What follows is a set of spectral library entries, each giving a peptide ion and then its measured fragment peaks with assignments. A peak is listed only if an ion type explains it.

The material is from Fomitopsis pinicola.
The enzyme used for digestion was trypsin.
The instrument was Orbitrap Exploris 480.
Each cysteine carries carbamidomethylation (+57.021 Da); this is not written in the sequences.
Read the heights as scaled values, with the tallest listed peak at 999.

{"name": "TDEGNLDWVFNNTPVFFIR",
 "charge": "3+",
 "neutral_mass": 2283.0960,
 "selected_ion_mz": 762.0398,
 "MZ": [120.081, 159.092, 169.134, 175.119, 189.087, 197.129, 217.081, 262.120, 288.202, 302.113, 346.126, 389.731, 401.184, 435.267, 488.273, 500.160, 582.339, 630.269, 681.407, 778.461, 879.509, 976.535, 993.550, 1089.585, 1090.572, 1107.590, 1236.661, 1237.643, 1254.660],
 "relInt": [571, 221, 120, 135, 99, 114, 201, 119, 64, 101, 65, 69, 64, 86, 63, 73, 186, 70, 88, 999, 136, 79, 147, 70, 105, 167, 74, 147, 124],
 "assignment": ["immonium F", "immonium W", "internal PV-CO", "y1", "a2", "internal PV", "b2", "internal FN", "y2", "internal DW", "b3", "y6++", "internal DWV", "y3", "y8-H2O++", "b5-NH3", "y4", "b6", "y5", "y6", "y7", "y8-NH3", "y8", "y9-H2O", "y9-NH3", "y9", "y10-H2O", "y10-NH3", "y10"]}
Assignment confidence: 0.99